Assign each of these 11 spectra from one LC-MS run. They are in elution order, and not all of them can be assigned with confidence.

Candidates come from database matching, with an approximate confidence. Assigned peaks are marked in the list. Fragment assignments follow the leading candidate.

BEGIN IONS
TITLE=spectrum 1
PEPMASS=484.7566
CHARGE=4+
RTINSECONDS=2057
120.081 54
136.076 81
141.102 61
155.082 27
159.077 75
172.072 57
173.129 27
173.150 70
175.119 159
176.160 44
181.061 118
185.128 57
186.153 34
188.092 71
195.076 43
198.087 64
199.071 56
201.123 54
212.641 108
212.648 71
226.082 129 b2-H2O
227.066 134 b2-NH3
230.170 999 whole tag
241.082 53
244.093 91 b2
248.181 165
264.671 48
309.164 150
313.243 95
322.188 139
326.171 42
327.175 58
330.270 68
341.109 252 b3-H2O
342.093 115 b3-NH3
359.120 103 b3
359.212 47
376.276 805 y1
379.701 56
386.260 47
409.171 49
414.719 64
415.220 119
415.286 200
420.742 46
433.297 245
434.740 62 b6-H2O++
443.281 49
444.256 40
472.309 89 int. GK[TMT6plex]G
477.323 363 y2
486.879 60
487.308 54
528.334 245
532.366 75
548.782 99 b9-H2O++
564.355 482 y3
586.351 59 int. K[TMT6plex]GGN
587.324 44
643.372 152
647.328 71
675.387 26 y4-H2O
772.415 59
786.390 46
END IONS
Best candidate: QDDLGK[TMT6plex]GGNEESTK[TMT6plex]
Est. probability: 85%
Monoisotopic mass: 1934.9951 Da; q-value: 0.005; Source protein: Superoxide dismutase [Cu-Zn] (Sod1, P08228); Protein's organism: Mus musculus; Residues the ladder does not order: Q1-D2, L4-E11

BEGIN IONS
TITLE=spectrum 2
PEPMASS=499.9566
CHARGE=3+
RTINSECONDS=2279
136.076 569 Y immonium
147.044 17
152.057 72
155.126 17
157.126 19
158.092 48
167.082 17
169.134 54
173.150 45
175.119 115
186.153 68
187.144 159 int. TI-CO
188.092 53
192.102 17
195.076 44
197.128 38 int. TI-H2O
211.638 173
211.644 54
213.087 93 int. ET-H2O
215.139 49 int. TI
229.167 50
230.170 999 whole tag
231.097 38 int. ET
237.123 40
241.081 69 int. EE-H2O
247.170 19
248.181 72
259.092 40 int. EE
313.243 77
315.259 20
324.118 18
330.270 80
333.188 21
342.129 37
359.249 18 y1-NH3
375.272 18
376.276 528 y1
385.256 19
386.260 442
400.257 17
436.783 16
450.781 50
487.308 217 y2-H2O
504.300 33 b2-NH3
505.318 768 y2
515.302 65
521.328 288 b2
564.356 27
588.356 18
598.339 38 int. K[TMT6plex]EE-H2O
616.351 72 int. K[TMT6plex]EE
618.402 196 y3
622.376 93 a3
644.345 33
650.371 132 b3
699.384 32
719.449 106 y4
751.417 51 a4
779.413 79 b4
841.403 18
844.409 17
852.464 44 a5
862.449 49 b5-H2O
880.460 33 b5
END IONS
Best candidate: YK[TMT6plex]EETIEK[TMT6plex]
Est. probability: 99%
Monoisotopic mass: 1496.8492 Da; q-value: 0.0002; Residues the ladder does not order: Y1-K2

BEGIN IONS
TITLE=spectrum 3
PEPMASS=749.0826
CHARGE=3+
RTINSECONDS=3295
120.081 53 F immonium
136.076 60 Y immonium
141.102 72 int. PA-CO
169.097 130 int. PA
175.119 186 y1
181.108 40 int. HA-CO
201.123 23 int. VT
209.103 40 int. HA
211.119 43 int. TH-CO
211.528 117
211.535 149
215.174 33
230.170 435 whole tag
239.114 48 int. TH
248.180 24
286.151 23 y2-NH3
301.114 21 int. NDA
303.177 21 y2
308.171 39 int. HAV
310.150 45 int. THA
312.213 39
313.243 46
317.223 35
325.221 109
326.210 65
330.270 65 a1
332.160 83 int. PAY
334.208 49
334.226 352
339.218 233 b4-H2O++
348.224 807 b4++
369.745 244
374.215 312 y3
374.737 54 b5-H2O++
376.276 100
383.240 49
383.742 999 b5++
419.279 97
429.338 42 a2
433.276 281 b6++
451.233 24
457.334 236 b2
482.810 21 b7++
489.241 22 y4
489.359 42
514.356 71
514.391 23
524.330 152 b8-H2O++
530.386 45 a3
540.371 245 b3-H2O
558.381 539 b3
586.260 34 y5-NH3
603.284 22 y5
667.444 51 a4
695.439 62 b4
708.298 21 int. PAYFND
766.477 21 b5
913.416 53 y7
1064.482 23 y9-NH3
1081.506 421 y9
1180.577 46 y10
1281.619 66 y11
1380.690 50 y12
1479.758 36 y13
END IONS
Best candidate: [TMT6plex]-KVTHAVVTVPAYFNDAQR
Est. probability: 99%
Monoisotopic mass: 2244.2218 Da; Source protein: Endoplasmic reticulum chaperone BiP (Hspa5, P20029); Protein's organism: Mus musculus; Residues the ladder does not order: K1-V2, P10-A11, Y12-F13

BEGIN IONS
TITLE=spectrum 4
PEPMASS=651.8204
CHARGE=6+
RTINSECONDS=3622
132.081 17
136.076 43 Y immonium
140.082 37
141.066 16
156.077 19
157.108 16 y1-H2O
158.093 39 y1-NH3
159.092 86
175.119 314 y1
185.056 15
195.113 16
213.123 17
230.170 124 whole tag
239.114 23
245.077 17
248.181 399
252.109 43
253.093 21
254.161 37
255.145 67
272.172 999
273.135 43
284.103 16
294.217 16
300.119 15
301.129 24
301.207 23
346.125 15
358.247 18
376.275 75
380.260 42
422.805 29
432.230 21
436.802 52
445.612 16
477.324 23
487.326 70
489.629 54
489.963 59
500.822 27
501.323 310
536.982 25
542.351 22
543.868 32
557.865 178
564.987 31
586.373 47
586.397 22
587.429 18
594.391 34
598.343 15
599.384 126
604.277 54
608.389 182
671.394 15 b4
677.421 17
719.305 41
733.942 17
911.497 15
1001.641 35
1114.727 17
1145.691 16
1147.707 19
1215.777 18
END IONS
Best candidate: [TMT6plex]-LAEQAERYDDMATC[Carbamidomethyl]MK[TMT6plex]AVTEQGAELSNEER as its M+2 isotope
Est. probability: 55%

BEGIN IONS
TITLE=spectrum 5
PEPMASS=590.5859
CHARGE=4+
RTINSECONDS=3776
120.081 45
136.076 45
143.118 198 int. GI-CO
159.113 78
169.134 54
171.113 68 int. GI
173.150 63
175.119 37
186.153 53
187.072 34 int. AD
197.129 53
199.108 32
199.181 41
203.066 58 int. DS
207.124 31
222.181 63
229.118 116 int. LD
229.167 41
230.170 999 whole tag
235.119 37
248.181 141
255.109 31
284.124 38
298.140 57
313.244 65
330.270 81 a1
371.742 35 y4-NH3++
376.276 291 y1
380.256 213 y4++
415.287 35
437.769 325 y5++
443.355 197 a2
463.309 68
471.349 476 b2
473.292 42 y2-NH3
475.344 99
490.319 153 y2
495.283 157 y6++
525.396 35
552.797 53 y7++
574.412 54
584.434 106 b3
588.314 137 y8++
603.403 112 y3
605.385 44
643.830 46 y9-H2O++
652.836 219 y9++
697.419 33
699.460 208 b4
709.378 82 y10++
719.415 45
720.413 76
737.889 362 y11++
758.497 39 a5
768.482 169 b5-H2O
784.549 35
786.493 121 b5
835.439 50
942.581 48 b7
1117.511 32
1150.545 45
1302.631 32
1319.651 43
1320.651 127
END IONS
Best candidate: K[TMT6plex]ILDSVGIEADDDRLNK[TMT6plex]
Est. probability: 99%
Monoisotopic mass: 2358.3160 Da; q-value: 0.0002; Source protein: Large ribosomal subunit protein P2 (Rplp2, P99027); Protein's organism: Mus musculus; Residues the ladder does not order: K1-I2

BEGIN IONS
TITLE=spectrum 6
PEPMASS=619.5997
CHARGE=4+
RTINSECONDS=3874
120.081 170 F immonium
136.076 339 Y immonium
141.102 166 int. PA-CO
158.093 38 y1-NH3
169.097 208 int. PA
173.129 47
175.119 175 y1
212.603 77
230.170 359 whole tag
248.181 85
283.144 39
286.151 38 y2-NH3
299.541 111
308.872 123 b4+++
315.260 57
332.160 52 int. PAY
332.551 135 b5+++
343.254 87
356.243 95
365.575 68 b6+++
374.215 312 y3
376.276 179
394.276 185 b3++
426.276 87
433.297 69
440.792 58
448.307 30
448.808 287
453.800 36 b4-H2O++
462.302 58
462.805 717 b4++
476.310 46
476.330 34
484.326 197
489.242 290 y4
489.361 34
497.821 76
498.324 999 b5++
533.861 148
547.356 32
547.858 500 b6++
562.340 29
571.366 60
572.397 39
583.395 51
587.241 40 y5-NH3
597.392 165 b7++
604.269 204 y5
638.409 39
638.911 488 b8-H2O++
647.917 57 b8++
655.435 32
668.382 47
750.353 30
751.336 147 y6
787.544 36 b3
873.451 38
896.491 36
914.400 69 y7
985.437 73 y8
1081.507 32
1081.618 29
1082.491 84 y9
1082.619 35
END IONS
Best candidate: [TMT6plex]-K[TMT6plex]VTHAVVTVPAYFN[Deamidated]DAQR
Est. probability: 99%
Monoisotopic mass: 2474.3687 Da; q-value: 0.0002; Source protein: Endoplasmic reticulum chaperone BiP (Hspa5, P20029); Protein's organism: Mus musculus; Residues the ladder does not order: K1-T3, A16-Q17

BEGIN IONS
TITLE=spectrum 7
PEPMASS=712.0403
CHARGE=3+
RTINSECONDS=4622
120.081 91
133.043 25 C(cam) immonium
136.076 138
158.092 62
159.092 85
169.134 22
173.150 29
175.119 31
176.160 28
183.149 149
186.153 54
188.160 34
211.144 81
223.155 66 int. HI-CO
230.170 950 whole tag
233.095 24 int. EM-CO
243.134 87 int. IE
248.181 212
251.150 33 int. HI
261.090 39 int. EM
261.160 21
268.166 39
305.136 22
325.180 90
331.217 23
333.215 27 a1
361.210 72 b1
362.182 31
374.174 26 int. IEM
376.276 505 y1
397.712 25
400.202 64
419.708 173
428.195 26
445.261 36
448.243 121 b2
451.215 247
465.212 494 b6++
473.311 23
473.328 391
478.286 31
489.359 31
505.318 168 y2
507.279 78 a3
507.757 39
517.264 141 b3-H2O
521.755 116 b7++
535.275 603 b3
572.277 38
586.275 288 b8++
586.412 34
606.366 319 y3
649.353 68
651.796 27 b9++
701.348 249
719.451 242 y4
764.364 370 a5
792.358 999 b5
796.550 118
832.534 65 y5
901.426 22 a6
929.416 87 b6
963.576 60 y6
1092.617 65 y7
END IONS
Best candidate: [TMT6plex]-MSSPC[Carbamidomethyl]HIEMILTEK[TMT6plex]
Est. probability: 99%
Monoisotopic mass: 2133.1038 Da; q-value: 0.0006; Residues the ladder does not order: P4-C5

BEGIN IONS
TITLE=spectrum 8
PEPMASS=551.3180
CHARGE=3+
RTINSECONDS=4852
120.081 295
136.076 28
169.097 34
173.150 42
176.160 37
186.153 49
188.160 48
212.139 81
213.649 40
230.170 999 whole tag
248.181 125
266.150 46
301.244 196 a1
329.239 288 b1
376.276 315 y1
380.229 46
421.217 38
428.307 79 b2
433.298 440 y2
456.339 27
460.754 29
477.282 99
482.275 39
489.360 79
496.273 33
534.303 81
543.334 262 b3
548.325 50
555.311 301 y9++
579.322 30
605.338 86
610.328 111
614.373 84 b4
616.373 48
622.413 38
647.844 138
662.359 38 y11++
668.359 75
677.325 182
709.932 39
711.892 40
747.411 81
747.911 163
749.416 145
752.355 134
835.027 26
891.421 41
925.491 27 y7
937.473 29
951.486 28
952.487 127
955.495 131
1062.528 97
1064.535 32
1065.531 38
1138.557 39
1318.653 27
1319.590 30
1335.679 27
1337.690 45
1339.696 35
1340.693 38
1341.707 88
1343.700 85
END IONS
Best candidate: [TMT6plex]-VVDALGNAIDGK[TMT6plex] with a sodium ion in place of a proton (+21.982 Da) (unlocalised)
Est. probability: 90%
Source protein: ATP synthase F(1) complex subunit alpha, mitochondrial (Atp5f1a, Q03265); Protein's organism: Mus musculus

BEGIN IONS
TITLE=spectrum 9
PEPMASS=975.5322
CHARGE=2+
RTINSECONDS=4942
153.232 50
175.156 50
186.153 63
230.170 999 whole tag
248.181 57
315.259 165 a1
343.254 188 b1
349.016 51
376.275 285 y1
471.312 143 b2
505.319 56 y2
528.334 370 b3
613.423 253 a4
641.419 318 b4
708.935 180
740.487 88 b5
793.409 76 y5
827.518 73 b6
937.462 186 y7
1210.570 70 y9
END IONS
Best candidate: [TMT6plex]-LQGIVSWGSGC[Carbamidomethyl]AQ[Deamidated]K[TMT6plex]
Est. probability: 99%
Monoisotopic mass: 1949.0446 Da; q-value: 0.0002; Source protein: Serine protease 1 (PRSS1, P00760); Protein's organism: Bos taurus; Residues the ladder does not order: G8-S9, G10-A12

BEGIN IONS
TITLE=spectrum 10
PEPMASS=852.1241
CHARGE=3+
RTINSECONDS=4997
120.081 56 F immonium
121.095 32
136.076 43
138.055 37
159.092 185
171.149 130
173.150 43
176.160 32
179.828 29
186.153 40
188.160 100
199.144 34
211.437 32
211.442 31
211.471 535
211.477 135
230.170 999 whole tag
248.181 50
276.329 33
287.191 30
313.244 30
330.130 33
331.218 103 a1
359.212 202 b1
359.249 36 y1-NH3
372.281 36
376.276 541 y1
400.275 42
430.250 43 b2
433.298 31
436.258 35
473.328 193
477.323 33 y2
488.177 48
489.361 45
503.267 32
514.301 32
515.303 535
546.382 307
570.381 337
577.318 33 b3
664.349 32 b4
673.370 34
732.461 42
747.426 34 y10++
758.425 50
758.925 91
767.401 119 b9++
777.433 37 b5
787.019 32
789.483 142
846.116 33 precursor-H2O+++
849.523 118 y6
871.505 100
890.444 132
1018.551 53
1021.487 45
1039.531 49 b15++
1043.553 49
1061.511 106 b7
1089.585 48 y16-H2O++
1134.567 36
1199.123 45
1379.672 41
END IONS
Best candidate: [TMT6plex]-EAFSLFDK[TMT6plex]DGDGTITTK[TMT6plex] plus a sodium ion in place of a proton (+21.982 Da), site not determined
Est. probability: 90%

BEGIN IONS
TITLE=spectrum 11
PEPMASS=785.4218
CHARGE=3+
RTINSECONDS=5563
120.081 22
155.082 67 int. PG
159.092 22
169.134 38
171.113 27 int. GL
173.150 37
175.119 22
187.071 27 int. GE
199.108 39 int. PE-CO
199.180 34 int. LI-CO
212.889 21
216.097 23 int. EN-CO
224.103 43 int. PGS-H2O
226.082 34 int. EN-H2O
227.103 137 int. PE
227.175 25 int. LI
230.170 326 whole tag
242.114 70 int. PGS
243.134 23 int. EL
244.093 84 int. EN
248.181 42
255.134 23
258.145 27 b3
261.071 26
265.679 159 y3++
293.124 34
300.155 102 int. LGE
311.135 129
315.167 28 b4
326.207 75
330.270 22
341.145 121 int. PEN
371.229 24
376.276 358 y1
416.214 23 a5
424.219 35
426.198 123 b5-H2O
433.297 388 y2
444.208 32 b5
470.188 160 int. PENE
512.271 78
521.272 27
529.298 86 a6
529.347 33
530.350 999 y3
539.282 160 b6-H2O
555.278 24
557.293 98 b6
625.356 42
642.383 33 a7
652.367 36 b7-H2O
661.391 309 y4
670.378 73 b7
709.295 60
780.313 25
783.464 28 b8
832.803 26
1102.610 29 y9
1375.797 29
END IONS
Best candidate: SGLGELILPENEPGSSIMPGK[TMT6plex]
Est. probability: 99%
Monoisotopic mass: 2353.2402 Da; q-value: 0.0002; Source protein: Fumarate hydratase, mitochondrial (Fh, P97807); Protein's organism: Mus musculus; Residues the ladder does not order: S1-L3, P9-E12, P13-I17

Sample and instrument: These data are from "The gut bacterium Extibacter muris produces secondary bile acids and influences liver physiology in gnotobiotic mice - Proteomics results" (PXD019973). Organism(s): Mus musculus. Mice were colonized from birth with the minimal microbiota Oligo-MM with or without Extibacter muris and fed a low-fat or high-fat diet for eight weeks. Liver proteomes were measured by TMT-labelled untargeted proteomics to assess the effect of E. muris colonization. Protease: trypsin. Acquisition instrument: Q Exactive HF.